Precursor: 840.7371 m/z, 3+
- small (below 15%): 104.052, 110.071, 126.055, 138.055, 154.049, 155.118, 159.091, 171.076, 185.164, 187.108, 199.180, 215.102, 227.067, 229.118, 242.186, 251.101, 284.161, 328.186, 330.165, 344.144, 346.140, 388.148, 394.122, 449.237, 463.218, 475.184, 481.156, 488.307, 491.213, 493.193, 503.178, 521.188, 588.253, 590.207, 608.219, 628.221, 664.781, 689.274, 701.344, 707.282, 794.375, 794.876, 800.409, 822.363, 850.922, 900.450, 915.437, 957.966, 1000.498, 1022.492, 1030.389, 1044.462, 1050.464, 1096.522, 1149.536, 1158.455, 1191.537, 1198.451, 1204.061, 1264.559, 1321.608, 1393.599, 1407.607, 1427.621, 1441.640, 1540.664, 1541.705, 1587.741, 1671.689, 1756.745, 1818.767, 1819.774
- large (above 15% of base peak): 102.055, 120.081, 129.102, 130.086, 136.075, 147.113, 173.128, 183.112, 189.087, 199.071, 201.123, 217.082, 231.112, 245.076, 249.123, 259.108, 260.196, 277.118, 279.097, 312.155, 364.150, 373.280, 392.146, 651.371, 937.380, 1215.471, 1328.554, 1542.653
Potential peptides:
- ISEFEDVIGQRMDFSDYDLLK (0.99)
Formula: C112H170N26O38S
Bonds covered: 14 of 20
Source protein: Meprin A subunit beta (Mep1b, Q61847)
Position in protein: 229-249
Taxon: Mus musculus
Observed mass: 2519.189 Da
Residues whose order the peaks leave open: G9-D13, F14-D16
Fragment ions: 102.055 = imm. E | 104.052 = imm. M | 120.081 = imm. F | 129.102 = y_1-H2O | 130.086 = y_1-NH3 | 136.075 = imm. Y | 147.113 = y_1 | 173.128 = a_2 | 183.112 = b_2-H2O | 187.108 = internal-DV-CO | 189.087 = internal-SE-CO | 199.071 = internal-SE-H2O | 201.123 = b_2 | 215.102 = internal-DV | 217.082 = internal-SE | 227.067 = internal-ED-H2O | 229.118 = internal-DL | 242.186 = y_2-H2O | 245.076 = internal-ED | 249.123 = internal-EF-CO | 251.101 = internal-DY-CO | 259.108 = internal-EF-H2O | 260.196 = y_2 | 277.118 = internal-EF | 279.097 = internal-DY | 312.155 = b_3-H2O | 328.186 = internal-DVI | 330.165 = b_3 | 344.144 = internal-EDV | 346.140 = internal-SEF-H2O | 364.150 = internal-SEF | 373.280 = y_3 | 392.146 = internal-FED | 394.122 = internal-DYD | 481.156 = internal-SDYD | 488.307 = y_4 | 491.213 = internal-FEDV | 493.193 = internal-SEFE | 521.188 = internal-EFED | 651.371 = y_5 | 794.375 = y_13++ | 794.876 = y_13++ isotope | 850.922 = y_14++ | 900.450 = y_15++ | 915.437 = b_8-H2O | 957.966 = y_16++ | 1000.498 = y_8 | 1022.492 = y_17++ | 1204.061 = y_20++ | 1587.741 = y_13

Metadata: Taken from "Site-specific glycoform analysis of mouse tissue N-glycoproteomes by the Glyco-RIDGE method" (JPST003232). Sample source (organism): Mus musculus. Experimental condition: material: kidney. Protease for the digest: trypsin. Instrument of acquisition: LTQ Orbitrap Velos.